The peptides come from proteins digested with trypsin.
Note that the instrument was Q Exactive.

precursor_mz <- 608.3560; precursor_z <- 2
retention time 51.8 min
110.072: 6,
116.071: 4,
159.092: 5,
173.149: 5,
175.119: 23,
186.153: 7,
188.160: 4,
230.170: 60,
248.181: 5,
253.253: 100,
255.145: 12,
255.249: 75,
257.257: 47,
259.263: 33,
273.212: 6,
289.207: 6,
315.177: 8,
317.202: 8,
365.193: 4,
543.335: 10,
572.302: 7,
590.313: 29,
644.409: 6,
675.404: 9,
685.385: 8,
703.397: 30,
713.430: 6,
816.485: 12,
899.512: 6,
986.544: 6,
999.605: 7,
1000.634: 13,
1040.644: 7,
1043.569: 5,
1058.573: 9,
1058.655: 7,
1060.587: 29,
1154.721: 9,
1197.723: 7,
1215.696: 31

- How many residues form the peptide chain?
  8 residues in total.

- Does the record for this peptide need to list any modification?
  Yes, record a TMT 6/10/11-plex tag on the N-terminus.

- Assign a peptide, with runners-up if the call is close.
  [+229.1629]-SWSLIQPR [confident, 99%]

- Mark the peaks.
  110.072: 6 unassigned,
116.071: 4 unassigned,
159.092: 5 imm. W,
173.149: 5 unassigned,
175.119: 23 y1,
186.153: 7 unassigned,
188.160: 4 unassigned,
230.170: 60 intact tag,
248.181: 5 unassigned,
253.253: 100 unassigned,
255.145: 12 y2-NH3,
255.249: 75 unassigned,
257.257: 47 unassigned,
259.263: 33 unassigned,
273.212: 6 unassigned,
289.207: 6 a1,
315.177: 8 unassigned,
317.202: 8 b1,
365.193: 4 unassigned,
543.335: 10 unassigned,
572.302: 7 b3-H2O,
590.313: 29 b3,
644.409: 6 unassigned,
675.404: 9 a4,
685.385: 8 b4-H2O,
703.397: 30 b4,
713.430: 6 y6,
816.485: 12 b5,
899.512: 6 y7,
986.544: 6 unassigned,
999.605: 7 unassigned,
1000.634: 13 unassigned,
1040.644: 7 unassigned,
1043.569: 5 unassigned,
1058.573: 9 unassigned,
1058.655: 7 unassigned,
1060.587: 29 unassigned,
1154.721: 9 unassigned,
1197.723: 7 unassigned,
1215.696: 31 p

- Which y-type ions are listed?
  y1, y6 and y7.